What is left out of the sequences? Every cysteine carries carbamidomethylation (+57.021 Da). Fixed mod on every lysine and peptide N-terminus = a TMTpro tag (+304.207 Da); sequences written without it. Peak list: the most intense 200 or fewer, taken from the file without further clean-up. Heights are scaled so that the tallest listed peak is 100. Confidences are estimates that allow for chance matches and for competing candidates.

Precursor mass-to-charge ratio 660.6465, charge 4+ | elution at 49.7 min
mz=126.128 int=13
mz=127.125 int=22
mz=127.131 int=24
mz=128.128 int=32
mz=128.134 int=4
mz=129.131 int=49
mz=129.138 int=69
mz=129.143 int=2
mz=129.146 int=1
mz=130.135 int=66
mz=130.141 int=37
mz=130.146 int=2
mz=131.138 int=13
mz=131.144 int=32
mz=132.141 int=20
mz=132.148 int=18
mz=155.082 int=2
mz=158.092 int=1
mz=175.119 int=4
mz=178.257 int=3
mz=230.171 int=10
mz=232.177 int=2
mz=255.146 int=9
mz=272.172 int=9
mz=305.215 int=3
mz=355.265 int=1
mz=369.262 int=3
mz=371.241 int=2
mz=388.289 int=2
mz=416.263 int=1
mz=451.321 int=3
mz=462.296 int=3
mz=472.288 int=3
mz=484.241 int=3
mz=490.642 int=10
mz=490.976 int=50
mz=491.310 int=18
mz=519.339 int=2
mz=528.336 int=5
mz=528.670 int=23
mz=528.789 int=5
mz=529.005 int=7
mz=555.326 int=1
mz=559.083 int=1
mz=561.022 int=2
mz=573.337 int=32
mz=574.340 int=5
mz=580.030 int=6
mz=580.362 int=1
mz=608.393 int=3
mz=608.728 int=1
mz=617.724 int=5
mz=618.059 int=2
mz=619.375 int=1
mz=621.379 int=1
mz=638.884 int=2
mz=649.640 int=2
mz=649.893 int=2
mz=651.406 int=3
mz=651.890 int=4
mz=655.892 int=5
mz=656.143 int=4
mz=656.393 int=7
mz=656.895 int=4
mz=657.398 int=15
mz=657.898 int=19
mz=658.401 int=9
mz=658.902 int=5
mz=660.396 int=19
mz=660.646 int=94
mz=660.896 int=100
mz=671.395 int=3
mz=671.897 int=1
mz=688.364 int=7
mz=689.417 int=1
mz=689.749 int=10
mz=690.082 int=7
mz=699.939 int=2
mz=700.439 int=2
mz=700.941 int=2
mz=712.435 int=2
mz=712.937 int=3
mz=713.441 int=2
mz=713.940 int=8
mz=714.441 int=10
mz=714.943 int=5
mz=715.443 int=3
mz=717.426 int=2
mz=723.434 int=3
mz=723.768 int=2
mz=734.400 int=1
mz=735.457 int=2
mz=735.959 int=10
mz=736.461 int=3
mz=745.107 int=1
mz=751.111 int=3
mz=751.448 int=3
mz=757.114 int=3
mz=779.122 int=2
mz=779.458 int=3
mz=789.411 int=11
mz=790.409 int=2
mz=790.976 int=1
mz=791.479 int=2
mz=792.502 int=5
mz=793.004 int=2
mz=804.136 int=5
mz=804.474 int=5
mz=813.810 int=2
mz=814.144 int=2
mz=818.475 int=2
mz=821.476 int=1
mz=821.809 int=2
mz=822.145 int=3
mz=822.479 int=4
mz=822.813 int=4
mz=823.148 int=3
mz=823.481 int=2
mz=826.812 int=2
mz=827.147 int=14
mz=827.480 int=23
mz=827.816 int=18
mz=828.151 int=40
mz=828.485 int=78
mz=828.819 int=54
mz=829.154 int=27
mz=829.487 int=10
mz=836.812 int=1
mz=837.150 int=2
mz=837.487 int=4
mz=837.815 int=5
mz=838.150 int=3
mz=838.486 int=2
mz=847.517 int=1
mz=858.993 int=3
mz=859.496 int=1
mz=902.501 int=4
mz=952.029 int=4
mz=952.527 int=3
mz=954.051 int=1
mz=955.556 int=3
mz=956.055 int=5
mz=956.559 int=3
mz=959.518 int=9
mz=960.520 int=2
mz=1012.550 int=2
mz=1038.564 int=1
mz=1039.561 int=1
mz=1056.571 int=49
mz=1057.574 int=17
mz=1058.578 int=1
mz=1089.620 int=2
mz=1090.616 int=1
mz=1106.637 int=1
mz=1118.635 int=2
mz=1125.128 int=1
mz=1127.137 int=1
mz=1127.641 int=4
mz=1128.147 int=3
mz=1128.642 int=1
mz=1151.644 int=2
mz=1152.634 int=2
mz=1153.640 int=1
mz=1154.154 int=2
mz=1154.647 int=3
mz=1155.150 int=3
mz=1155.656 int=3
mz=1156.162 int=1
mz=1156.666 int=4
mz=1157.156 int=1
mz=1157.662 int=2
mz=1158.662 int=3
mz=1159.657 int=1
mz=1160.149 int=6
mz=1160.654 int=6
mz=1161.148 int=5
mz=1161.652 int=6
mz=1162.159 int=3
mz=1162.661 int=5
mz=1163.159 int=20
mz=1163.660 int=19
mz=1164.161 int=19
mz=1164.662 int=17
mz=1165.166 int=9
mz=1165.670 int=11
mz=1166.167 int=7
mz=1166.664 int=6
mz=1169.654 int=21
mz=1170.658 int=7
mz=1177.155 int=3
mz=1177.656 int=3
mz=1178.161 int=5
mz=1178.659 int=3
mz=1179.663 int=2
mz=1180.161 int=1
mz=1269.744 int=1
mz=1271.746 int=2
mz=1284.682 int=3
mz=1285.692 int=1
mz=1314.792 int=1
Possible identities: {"KGEKDIPGLTDTTVPR": "confident, 99%"}
Formula: C98[13C]21H202N24[15N]6O35
Theoretical neutral mass: 2638.5476 Da
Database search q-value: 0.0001
Protein match: Small ribosomal subunit protein eS6 (Rps6, P62754)
Position in protein: 116-131
Fragment matches: 126.128 [reporter ion]; 127.125 [reporter ion]; 127.131 [reporter ion]; 128.128 [reporter ion]; 128.134 [reporter ion]; 129.131 [reporter ion]; 129.138 [reporter ion]; 129.143 [reporter ion]; 129.146 [reporter ion]; 130.135 [reporter ion]; 130.141 [reporter ion]; 130.146 [reporter ion]; 131.138 [reporter ion]; 131.144 [reporter ion]; 132.141 [reporter ion]; 132.148 [reporter ion]; 155.082 [int. PG]; 158.092 [y_1-NH3]; 175.119 [y_1]; 255.146 [y_2-NH3]; 272.172 [y_2]; 305.215 [cleaved tag]; 369.262 [b_1²⁺]; 371.241 [y_3]; 462.296 [b_3²⁺]; 472.288 [y_4]; 484.241 [int. PGLTD]; 490.976 [b_5³⁺]; 491.310 [b_5³⁺ iso1]; 528.670 [b_6³⁺]; 528.789 [y_10²⁺]; 529.005 [b_6³⁺ iso1]; 555.326 [y_5-H2O]; 561.022 [b_7³⁺]; 573.337 [y_5]; 574.340 [y_5 iso1]; 580.030 [b_8³⁺]; 580.362 [b_8³⁺ iso1]; 617.724 [b_9³⁺]; 618.059 [b_9³⁺ iso1]; 619.375 [int. GEK]; 651.406 [b_10³⁺]; 656.143 [precursor-H2O⁴⁺]; 656.393 [precursor-NH3⁴⁺]; 660.646 [precursor⁴⁺]; 660.896 [precursor⁴⁺ iso1]; 688.364 [y_6]; 689.749 [b_11³⁺]; 690.082 [b_11³⁺ iso1]; 723.434 [b_12³⁺]; 723.768 [b_12³⁺ iso1]; 734.400 [int. GEKD]; 735.959 [b_5²⁺]; 736.461 [b_5²⁺ iso1]; 757.114 [b_13³⁺]; 789.411 [y_7]; 790.409 [y_7 iso1]; 792.502 [b_6²⁺]; 793.004 [b_6²⁺ iso1]; 858.993 [y_13²⁺]; 859.496 [y_13²⁺ iso1]; 902.501 [y_8]; 952.029 [y_15²⁺]; 952.527 [y_15²⁺ iso1]; 959.518 [y_9]; 960.520 [y_9 iso1]; 1038.564 [y_10-H2O]; 1039.561 [y_10-H2O iso1]; 1056.571 [y_10]; 1057.574 [y_10 iso1]; 1058.578 [y_10 iso2]; 1151.644 [y_11-H2O]; 1169.654 [y_11]; 1170.658 [y_11 iso1]; 1284.682 [y_12]; 1285.692 [y_12 iso1]

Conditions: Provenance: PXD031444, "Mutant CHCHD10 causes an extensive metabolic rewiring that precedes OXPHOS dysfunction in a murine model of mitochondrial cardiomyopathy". Sample: Mus musculus. Conditions of this sample: material: heart. Digestion protease: trypsin. Acquisition details: instrument Orbitrap Fusion Lumos, fragmentation HCD.